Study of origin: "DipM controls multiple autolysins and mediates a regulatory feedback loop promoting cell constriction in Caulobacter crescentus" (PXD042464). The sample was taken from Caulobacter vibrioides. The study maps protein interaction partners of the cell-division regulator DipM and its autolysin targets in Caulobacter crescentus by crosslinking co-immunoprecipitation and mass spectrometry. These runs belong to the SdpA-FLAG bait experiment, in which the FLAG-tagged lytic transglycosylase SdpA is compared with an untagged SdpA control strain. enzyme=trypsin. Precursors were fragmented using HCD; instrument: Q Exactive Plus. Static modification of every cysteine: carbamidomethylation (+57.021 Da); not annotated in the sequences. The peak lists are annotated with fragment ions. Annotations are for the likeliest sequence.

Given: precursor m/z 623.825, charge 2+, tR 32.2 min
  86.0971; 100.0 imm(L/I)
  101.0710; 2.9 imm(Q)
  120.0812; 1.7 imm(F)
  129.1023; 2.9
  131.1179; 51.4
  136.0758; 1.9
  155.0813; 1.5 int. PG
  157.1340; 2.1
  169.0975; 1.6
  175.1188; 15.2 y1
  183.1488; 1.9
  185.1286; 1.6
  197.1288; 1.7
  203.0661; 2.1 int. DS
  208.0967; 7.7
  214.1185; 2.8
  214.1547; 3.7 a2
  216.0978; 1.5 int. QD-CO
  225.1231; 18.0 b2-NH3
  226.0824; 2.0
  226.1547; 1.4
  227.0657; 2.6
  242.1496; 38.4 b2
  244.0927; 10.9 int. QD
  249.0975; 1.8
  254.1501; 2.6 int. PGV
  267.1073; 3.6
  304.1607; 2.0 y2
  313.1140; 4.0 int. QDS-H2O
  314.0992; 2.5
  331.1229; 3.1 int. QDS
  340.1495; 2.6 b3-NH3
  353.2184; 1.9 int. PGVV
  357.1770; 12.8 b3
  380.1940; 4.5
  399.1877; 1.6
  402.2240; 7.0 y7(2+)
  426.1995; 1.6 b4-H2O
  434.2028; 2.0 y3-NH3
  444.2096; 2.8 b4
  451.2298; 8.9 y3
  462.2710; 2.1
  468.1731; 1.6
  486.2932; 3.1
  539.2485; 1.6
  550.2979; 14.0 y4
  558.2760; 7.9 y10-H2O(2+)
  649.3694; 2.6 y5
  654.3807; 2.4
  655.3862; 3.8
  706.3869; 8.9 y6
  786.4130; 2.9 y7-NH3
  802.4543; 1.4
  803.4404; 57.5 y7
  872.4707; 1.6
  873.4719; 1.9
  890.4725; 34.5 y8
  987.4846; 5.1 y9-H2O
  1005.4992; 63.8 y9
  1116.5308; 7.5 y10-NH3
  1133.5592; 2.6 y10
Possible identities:
1) LQDSPGVVFER (prob. 0.99)
Formula: C55H87N15O18
Intensity explained: 80%
Backbone bonds with an ion: 10 of 10
Taxon: Caulobacter vibrioides
Measured neutral mass: 1245.635 Da
Order taken from the database: none